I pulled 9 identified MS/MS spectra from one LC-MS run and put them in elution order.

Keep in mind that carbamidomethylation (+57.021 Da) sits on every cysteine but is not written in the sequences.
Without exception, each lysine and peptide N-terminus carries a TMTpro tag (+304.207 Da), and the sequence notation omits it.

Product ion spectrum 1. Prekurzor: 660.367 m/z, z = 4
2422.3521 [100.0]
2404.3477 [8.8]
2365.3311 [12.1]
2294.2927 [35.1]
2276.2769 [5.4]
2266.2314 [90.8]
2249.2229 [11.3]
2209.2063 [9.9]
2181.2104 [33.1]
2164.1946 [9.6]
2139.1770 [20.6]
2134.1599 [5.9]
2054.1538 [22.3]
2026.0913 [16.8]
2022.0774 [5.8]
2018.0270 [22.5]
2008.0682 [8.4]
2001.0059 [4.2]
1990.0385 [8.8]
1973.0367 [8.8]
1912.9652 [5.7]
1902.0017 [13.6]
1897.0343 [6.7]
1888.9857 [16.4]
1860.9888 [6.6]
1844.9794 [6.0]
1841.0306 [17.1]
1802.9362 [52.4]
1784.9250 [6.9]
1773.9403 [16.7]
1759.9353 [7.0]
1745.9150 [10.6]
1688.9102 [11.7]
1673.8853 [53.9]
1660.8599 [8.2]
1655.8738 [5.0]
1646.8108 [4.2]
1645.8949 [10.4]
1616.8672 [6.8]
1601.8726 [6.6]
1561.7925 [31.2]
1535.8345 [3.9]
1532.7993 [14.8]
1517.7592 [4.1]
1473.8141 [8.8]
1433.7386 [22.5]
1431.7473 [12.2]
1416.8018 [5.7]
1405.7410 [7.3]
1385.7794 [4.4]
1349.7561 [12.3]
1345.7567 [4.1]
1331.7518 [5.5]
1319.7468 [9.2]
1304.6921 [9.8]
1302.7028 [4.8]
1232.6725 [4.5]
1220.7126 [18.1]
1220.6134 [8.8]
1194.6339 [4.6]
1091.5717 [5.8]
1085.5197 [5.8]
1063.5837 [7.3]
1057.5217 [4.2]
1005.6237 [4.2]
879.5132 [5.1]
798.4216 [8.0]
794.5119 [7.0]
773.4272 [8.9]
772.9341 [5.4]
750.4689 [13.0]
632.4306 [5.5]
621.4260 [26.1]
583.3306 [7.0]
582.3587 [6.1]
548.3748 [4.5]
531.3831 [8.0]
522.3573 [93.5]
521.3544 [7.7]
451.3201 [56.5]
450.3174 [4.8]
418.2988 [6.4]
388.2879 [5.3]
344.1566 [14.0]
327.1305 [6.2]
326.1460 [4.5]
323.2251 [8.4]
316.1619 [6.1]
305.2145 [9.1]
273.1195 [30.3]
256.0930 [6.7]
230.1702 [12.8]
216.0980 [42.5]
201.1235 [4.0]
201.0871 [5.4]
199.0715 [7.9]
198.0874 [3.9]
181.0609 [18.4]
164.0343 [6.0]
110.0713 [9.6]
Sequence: SQGAIQGRPPYAASAEEVAK
Confidence: 90%
Fragment matches: 305.21 is whole tag, 451.32 is y1+, 522.36 is y2+, 621.43 is y3+, 750.47 is y4+, 879.51 is y5+, 1601.87 is b13+, 1688.91 is b14+, 1759.94 is b15+, 1860.99 is y15-NH3+, 1888.99 is b16+, 1990.04 is a17+, 2001.01 is b17-NH3+, 2018.03 is b17+

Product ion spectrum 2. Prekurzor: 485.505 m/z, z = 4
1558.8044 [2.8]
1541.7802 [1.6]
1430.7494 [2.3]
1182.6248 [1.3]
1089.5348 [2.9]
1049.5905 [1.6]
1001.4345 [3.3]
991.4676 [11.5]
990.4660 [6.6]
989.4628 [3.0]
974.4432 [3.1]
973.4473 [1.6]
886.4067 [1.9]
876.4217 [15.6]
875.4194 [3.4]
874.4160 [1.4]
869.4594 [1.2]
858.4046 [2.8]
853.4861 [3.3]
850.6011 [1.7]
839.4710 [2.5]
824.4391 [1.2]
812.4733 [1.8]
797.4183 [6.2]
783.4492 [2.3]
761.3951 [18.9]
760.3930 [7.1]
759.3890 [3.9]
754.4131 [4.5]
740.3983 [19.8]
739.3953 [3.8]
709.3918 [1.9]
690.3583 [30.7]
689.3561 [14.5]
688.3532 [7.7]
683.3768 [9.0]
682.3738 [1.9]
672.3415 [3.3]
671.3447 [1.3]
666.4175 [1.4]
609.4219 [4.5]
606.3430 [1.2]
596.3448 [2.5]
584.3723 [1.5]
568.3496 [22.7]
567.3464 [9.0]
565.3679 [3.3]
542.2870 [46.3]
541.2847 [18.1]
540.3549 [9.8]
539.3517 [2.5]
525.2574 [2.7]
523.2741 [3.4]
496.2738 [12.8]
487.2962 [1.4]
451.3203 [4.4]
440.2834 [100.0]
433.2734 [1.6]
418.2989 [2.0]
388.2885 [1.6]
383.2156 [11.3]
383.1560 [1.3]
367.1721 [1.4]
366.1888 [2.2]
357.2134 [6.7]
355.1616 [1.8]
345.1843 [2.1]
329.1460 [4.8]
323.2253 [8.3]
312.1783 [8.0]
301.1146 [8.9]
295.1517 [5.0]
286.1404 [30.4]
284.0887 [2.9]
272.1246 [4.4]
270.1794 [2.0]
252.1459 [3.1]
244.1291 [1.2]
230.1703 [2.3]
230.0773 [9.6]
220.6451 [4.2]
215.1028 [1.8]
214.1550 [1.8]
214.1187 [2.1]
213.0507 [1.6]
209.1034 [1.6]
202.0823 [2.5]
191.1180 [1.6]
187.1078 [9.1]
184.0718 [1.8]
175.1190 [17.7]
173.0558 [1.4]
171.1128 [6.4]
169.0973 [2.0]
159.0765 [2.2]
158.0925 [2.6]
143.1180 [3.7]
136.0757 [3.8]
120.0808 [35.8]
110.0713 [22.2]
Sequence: LGDVYVNDAFGTAHR
Confidence: 99%
Fragment matches: 110.07 is imm. H, 120.08 is imm. F, 136.08 is imm. Y, 158.09 is y1-NH3+, 175.12 is y1+, 272.12 is internal-GDV, 295.15 is y2-NH3+, 301.11 is internal-NDA, 312.18 is y2+, 329.15 is internal-VND, 366.19 is y3-NH3+, 367.17 is internal-GTAH, 383.22 is y3+, 418.30 is b1+, 523.27 is y5-H2O+, 541.28 is y5+, 688.35 is y6+, 759.39 is y7+, 874.42 is y8+

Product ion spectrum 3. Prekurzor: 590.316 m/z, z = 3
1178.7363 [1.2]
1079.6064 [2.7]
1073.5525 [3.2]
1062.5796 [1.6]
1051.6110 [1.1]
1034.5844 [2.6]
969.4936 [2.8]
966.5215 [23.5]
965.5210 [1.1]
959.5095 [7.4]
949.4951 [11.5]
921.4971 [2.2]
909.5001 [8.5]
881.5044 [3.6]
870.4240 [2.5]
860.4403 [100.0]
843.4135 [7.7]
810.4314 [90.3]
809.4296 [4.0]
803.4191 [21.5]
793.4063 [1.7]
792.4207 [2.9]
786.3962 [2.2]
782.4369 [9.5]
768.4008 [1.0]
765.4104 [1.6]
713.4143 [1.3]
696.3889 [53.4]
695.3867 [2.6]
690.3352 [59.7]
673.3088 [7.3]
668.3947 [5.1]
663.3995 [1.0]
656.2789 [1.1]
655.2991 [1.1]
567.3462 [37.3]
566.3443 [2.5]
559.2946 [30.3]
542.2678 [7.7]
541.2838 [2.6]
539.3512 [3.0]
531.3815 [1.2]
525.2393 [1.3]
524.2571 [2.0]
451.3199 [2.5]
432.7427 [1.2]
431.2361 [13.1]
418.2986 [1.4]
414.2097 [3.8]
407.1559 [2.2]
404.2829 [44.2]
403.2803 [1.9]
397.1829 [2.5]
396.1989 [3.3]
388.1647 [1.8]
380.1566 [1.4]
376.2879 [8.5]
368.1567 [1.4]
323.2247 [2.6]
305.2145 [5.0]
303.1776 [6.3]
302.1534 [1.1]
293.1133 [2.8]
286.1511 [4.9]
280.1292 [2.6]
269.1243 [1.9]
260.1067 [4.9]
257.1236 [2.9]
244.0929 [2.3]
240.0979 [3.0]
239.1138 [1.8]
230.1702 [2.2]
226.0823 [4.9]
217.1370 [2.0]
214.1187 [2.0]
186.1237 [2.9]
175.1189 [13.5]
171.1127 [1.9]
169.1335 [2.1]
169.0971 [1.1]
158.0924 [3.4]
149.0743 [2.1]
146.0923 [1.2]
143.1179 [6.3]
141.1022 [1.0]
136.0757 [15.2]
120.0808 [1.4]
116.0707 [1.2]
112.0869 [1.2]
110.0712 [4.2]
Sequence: VYENVGLMQQQR
Confidence: 99%
Fragment matches: 112.09 is imm. R-NH3, 136.08 is imm. Y, 143.12 is internal-GL-CO, 158.09 is y1-NH3+, 171.11 is internal-GL, 175.12 is y1+, 186.12 is internal-NV-CO, 214.12 is internal-NV, 226.08 is internal-EN-H2O, 244.09 is internal-EN, 257.12 is internal-QQ, 260.11 is internal-MQ, 286.15 is y2-NH3+, 293.11 is internal-YE, 302.15 is internal-GLM, 303.18 is y2+, 305.21 is whole tag, 376.29 is a1+, 388.16 is internal-MQQ, 404.28 is b1+, 407.16 is internal-YEN, 414.21 is y3-NH3+, 431.24 is y3+, 539.35 is a2+, 541.28 is y4-H2O+, 542.27 is y4-NH3+, 559.29 is y4+, 567.35 is b2+, 668.39 is a3+, 673.31 is y5-NH3+, 690.34 is y5+, 696.39 is b3+, 782.44 is a4+, 786.40 is y6-NH3+, 792.42 is b4-H2O+, 793.41 is b4-NH3+, 803.42 is y6+, 810.43 is b4+, 843.41 is y7-NH3+, 860.44 is y7+, 881.50 is a5+, 909.50 is b5+, 949.50 is b6-NH3+, 959.51 is y8+, 966.52 is b6+, 1051.61 is a7+, 1062.58 is b7-NH3+, 1073.55 is y9+, 1079.61 is b7+

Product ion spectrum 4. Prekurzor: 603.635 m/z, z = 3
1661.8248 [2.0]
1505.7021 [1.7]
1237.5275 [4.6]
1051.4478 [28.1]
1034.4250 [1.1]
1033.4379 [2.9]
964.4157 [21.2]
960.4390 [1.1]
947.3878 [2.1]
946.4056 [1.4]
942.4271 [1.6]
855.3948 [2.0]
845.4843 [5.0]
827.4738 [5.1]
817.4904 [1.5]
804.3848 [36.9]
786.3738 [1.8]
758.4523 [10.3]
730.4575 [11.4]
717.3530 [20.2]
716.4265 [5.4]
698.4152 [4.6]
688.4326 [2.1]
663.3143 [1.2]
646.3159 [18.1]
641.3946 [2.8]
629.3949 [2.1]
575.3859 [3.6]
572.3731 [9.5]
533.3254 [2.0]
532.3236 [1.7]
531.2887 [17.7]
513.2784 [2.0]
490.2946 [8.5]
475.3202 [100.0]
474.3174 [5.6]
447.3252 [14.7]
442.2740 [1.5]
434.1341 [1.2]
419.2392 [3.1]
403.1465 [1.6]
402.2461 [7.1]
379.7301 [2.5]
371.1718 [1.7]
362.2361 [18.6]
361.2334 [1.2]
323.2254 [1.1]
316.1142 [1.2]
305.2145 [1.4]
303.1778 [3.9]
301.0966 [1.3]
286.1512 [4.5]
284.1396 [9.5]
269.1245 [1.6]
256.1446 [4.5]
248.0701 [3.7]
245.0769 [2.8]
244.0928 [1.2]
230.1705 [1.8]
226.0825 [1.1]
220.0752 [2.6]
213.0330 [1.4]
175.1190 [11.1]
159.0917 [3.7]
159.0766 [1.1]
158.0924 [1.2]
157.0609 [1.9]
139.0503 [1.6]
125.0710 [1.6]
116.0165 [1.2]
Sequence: GLPWSCSADEVQR
Confidence: 99%
Fragment matches: 158.09 is y1-NH3+, 159.08 is internal-SA, 159.09 is imm. W, 175.12 is y1+, 220.08 is internal-SC-CO, 245.08 is internal-DE, 248.07 is internal-SC, 256.14 is internal-PW-CO, 284.14 is internal-PW, 286.15 is y2-NH3+, 303.18 is y2+, 305.21 is whole tag, 316.11 is internal-ADE, 362.24 is b1+, 371.17 is internal-PWS, 402.25 is y3+, 403.15 is internal-SADE, 434.13 is internal-CSAD, 447.33 is a2+, 475.32 is b2+, 513.28 is y4-H2O+, 531.29 is y4+, 572.37 is b3+, 646.32 is y5+, 717.35 is y6+, 730.46 is a4+, 758.45 is b4+, 786.37 is y7-H2O+, 804.38 is y7+, 817.49 is a5+, 827.47 is b5-H2O+, 845.48 is b5+, 946.41 is y8-H2O+, 947.39 is y8-NH3+, 964.42 is y8+, 1033.44 is y9-H2O+, 1034.43 is y9-NH3+, 1051.45 is y9+, 1237.53 is y10+

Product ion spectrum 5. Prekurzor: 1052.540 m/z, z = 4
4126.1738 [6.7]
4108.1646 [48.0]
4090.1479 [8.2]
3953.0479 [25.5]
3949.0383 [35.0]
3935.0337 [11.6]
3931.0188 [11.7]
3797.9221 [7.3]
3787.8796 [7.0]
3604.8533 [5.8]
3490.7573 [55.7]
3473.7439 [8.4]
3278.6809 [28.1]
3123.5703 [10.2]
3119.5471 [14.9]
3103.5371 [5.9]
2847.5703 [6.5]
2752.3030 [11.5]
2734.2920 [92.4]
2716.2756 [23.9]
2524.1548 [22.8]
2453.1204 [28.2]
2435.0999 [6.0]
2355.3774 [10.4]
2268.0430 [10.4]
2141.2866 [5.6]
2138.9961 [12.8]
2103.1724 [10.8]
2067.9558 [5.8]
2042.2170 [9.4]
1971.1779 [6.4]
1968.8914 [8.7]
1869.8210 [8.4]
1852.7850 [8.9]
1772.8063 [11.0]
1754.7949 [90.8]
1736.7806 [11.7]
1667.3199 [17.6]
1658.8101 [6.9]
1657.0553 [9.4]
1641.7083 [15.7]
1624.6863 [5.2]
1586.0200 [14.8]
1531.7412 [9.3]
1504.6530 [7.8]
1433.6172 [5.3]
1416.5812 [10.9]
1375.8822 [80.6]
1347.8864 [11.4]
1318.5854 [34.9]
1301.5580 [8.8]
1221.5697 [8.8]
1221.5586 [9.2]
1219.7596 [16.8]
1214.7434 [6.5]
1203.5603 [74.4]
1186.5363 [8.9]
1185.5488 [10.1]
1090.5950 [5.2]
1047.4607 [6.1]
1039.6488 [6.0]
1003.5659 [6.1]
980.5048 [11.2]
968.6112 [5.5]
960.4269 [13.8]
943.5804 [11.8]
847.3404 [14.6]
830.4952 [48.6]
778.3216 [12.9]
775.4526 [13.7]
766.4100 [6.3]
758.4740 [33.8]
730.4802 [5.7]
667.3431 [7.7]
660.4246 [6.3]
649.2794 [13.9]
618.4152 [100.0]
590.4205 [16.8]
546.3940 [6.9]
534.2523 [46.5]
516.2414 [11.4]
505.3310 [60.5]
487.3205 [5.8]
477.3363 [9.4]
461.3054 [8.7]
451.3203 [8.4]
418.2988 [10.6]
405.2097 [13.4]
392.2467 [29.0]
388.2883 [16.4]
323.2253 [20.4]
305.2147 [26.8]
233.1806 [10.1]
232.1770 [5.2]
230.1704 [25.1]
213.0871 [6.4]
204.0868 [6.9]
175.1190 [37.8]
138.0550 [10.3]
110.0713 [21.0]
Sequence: SLIPDIKPLAGQEAVVDLHADDSRIS(+79.97)EDETER
Confidence: 98%
Fragment matches: 110.07 is imm. H, 175.12 is y1+, 213.09 is internal-PD, 305.21 is whole tag, 392.25 is b1+, 405.21 is y3+, 477.34 is a2+, 487.32 is b2-H2O+, 505.33 is b2+, 516.24 is y4-H2O+, 534.25 is y4+, 546.39 is internal-IK, 590.42 is a3+, 618.42 is b3+, 649.28 is y5+, 758.47 is internal-PDIK, 778.32 is y6+, 830.50 is b5+, 847.34 is y7-H3PO4+, 943.58 is b6+, 960.43 is y8-H3PO4+, 968.61 is internal-PDIKPL, 1203.56 is y10-H3PO4+, 1318.59 is y11-H3PO4+, 1347.89 is a7+, 1375.88 is b7+, 1433.62 is y12-H3PO4+, 1504.65 is y13-H3PO4+, 1586.02 is b9+, 1641.71 is y14-H3PO4+, 1657.06 is b10+, 1754.79 is y15-H3PO4+, 1852.79 is y15+, 1869.82 is y16-H3PO4+, 1968.89 is y17-H3PO4+, 1971.18 is b13+, 2042.22 is b14+, 2067.96 is y18-H3PO4+, 2139.00 is y19-H3PO4+, 2141.29 is b15+, 2268.04 is y20-H3PO4+, 2355.38 is b17+, 2453.12 is y22-H3PO4+, 2524.15 is y23-H3PO4+, 2734.29 is y25-H3PO4+, 3604.85 is y30-H3PO4+, 3797.92 is y31-H2O+, 3935.03 is b31-H3PO4+

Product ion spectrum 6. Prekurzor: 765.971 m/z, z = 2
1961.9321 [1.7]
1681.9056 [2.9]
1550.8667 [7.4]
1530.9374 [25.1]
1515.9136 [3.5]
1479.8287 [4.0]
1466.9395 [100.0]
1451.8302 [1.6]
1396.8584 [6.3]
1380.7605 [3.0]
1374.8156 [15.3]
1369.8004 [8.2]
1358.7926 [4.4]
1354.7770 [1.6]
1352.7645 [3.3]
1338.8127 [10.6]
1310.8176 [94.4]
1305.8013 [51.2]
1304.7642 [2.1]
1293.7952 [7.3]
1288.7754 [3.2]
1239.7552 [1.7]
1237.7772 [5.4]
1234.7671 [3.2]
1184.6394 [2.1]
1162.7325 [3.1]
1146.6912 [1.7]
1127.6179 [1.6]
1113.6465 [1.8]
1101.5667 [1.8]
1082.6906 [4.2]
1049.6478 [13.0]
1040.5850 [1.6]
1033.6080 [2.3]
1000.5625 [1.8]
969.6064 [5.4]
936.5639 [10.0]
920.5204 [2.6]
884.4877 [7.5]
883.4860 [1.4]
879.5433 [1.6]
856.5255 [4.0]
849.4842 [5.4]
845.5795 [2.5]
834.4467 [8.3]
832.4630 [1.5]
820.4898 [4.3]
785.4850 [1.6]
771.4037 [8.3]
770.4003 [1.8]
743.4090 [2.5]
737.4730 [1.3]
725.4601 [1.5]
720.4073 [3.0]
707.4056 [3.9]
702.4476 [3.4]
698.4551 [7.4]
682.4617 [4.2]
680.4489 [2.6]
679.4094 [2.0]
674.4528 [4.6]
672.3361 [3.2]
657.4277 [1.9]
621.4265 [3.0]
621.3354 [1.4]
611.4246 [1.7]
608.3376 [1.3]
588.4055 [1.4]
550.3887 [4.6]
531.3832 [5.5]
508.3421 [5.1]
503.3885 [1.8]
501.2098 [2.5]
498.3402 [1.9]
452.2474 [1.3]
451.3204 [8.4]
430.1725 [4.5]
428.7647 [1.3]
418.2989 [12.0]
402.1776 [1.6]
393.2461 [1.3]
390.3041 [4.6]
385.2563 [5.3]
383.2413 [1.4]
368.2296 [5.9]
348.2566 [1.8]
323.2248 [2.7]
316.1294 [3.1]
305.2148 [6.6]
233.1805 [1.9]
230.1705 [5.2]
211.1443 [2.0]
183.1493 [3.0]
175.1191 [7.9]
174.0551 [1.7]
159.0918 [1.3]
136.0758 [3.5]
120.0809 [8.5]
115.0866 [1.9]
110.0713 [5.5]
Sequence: LIGNM(+15.99)ALLPIR
Confidence: 90%
Fragment matches: 175.12 is y1+, 305.21 is whole tag, 368.23 is y3-NH3+, 385.26 is y3+, 390.30 is a1+, 418.30 is b1+, 498.34 is y4+, 503.39 is a2+, 531.38 is b2+, 588.41 is b3+, 611.42 is y5+, 674.45 is a4+, 682.46 is y6+, 702.45 is b4+, 785.49 is b5-CH4SO+, 832.46 is b5-NH3+, 849.48 is b5+, 856.53 is b6-CH4SO+, 879.54 is y8-CH4SO+, 920.52 is b6+, 936.56 is y9-CH4SO+, 969.61 is b7-CH4SO+, 1000.56 is y9+, 1033.61 is b7+, 1049.65 is y10-CH4SO+, 1082.69 is b8-CH4SO+, 1113.65 is y10+, 1146.69 is b8+, 1338.81 is b10-H2O+, 1530.94 is p+

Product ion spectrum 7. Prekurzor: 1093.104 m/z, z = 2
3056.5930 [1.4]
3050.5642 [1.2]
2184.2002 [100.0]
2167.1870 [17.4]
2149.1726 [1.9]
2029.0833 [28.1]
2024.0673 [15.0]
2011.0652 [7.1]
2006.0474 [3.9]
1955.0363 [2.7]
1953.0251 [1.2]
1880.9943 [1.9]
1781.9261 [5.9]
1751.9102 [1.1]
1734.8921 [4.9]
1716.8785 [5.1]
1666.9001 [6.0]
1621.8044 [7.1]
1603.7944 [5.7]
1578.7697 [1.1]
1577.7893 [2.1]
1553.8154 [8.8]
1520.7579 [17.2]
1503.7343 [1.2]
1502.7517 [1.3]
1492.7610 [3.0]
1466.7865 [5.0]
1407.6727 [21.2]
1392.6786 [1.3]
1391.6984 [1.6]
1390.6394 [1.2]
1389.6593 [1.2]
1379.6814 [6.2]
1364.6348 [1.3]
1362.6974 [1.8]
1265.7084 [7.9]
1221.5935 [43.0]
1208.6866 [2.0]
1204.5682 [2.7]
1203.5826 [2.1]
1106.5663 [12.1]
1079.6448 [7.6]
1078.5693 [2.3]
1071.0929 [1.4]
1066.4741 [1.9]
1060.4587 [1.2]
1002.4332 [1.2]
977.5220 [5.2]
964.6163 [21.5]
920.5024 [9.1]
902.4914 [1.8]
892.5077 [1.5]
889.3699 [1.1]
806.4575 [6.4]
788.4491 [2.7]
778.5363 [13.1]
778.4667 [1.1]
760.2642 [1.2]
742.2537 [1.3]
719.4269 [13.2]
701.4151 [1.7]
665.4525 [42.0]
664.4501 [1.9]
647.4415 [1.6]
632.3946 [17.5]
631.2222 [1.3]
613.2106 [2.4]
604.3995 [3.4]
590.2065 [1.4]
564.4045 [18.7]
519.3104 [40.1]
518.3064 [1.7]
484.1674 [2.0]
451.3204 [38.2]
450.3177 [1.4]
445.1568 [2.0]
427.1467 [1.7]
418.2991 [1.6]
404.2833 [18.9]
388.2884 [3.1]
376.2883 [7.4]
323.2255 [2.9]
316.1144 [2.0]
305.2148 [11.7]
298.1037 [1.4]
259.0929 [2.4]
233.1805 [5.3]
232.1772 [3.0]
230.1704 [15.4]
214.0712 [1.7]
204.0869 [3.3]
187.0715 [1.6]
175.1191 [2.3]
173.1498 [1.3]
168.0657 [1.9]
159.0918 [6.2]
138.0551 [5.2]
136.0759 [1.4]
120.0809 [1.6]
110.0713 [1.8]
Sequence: VDISSNGEDWITLK
Confidence: 99%
Fragment matches: 159.09 is imm. W, 187.07 is internal-GE, 305.21 is whole tag, 376.29 is a1+, 404.28 is b1+, 451.32 is y1+, 519.31 is b2+, 564.40 is y2+, 604.40 is a3+, 632.39 is b3+, 647.44 is y3-H2O+, 665.45 is y3+, 701.42 is b4-H2O+, 719.43 is b4+, 778.47 is a5+, 778.54 is y4+, 788.45 is b5-H2O+, 806.46 is b5+, 892.51 is a6+, 902.49 is b6-H2O+, 920.50 is b6+, 964.62 is y5+, 977.52 is b7+, 1078.57 is a8+, 1079.64 is y6+, 1106.57 is b8+, 1203.58 is b9-H2O+, 1204.57 is b9-NH3+, 1208.69 is y7+, 1221.59 is b9+, 1265.71 is y8+, 1379.68 is a10+, 1389.66 is b10-H2O+, 1390.64 is b10-NH3+, 1407.67 is b10+, 1466.79 is y10+, 1492.76 is a11+, 1502.75 is b11-H2O+, 1503.73 is b11-NH3+, 1520.76 is b11+, 1553.82 is y11+, 1603.79 is b12-H2O+, 1621.80 is b12+, 1666.90 is y12+, 1716.88 is b13-H2O+, 1734.89 is b13+, 1781.93 is y13+

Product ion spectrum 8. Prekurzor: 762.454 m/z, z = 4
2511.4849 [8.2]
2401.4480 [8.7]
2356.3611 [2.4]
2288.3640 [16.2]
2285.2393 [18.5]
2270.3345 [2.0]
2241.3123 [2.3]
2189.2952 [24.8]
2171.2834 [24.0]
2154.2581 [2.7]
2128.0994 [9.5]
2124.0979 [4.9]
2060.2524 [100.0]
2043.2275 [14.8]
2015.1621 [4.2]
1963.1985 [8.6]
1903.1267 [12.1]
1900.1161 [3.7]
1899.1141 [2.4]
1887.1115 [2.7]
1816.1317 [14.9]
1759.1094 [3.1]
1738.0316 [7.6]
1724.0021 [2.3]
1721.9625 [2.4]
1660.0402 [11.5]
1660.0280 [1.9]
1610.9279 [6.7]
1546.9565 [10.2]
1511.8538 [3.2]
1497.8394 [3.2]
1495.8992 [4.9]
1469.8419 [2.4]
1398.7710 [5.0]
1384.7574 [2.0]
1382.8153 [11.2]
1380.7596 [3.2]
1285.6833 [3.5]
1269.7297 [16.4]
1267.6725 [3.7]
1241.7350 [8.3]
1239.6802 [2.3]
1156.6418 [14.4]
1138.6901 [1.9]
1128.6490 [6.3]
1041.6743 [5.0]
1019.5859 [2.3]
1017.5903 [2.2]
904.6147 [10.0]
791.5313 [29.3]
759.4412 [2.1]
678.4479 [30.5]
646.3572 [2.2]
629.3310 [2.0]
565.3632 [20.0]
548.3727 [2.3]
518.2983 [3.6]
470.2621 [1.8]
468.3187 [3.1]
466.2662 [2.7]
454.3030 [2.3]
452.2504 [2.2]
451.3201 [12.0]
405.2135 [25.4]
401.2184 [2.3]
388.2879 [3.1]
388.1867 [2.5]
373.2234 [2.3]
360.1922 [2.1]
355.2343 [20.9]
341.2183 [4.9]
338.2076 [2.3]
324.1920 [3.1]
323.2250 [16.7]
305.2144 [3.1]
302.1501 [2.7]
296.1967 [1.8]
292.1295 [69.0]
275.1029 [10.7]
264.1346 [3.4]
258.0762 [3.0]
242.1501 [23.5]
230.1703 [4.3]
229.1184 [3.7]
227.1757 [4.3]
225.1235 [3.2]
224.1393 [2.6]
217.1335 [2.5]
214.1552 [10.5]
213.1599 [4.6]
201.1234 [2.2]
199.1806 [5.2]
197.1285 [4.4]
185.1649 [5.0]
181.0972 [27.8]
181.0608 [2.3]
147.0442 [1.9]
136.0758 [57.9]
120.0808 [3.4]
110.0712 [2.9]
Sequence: YQLLQLVEPFGVISNHLILNK
Confidence: 85%
Fragment matches: 110.07 is imm. H, 120.08 is imm. F, 136.08 is imm. Y, 302.15 is internal-PFG, 305.21 is whole tag, 341.22 is internal-QLV, 355.23 is internal-QLL, 401.22 is internal-PFGV, 451.32 is y1+, 454.30 is internal-LQLV, 468.32 is internal-LLQL, 470.26 is internal-QLVE, 565.36 is y2+, 678.45 is y3+, 791.53 is y4+, 904.61 is y5+, 1041.67 is y6+, 1128.65 is b17++, 1138.69 is y7-NH3+, 1241.74 is b19++, 1738.03 is y13-H2O+

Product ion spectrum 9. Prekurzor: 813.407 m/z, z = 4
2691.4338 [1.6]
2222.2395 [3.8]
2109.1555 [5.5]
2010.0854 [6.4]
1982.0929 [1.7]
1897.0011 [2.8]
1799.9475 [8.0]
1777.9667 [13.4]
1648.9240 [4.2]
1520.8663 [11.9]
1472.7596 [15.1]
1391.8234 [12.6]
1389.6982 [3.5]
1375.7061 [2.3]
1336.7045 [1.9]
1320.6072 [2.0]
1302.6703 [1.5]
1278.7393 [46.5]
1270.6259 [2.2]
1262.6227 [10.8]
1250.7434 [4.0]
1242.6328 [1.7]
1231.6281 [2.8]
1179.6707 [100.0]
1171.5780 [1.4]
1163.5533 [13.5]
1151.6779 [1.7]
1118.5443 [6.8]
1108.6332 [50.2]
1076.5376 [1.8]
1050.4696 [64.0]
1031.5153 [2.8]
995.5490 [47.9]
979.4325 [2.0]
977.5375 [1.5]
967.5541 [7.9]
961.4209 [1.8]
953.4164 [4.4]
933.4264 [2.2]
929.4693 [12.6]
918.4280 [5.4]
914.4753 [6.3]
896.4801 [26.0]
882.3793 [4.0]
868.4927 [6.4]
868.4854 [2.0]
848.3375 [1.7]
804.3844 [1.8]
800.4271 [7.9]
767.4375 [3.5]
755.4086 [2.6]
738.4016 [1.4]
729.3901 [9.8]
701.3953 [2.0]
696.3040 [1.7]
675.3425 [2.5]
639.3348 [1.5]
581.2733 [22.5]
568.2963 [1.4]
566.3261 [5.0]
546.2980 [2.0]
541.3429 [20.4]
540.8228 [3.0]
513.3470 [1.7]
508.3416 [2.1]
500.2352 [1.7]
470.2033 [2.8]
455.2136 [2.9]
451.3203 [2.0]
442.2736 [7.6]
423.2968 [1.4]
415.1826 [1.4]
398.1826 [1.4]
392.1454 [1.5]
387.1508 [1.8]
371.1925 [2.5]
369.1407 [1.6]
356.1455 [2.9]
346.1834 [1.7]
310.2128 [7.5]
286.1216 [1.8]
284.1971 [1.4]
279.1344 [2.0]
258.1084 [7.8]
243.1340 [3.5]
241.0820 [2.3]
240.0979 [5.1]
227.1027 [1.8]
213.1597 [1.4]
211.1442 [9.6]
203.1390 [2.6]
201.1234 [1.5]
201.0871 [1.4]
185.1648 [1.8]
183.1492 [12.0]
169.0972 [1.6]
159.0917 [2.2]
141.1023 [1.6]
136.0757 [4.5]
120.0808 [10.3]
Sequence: GFGYAEFEDLDSLLSALSLNEESLGNR
Confidence: 90%
Fragment matches: 120.08 is imm. F, 136.08 is imm. Y, 346.18 is y3+, 546.30 is y5+, 566.33 is b3+, 675.34 is y6+, 701.40 is a4+, 729.39 is b4+, 800.43 is b5+, 804.38 is y7+, 918.43 is y8+, 929.47 is b6+, 1031.52 is y9+, 1076.54 is b7+, 1118.54 is y10+, 1231.63 is y11+, 1302.67 is y12+, 1320.61 is b9+, 1389.70 is y13+

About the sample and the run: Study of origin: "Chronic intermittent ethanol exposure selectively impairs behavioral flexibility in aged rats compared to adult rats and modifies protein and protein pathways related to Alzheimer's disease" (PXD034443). Species: Rattus norvegicus. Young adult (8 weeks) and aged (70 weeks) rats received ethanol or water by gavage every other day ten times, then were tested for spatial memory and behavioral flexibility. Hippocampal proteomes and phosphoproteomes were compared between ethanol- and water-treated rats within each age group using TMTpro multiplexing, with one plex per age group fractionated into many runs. Recorded for this sample: material: hippocampus; time: young adult (8 weeks old at start); tmt mix: ethanol gavage and water gavage rats; fraction: 2. For digestion, trypsin was used. The instrument used was Q Exactive HF.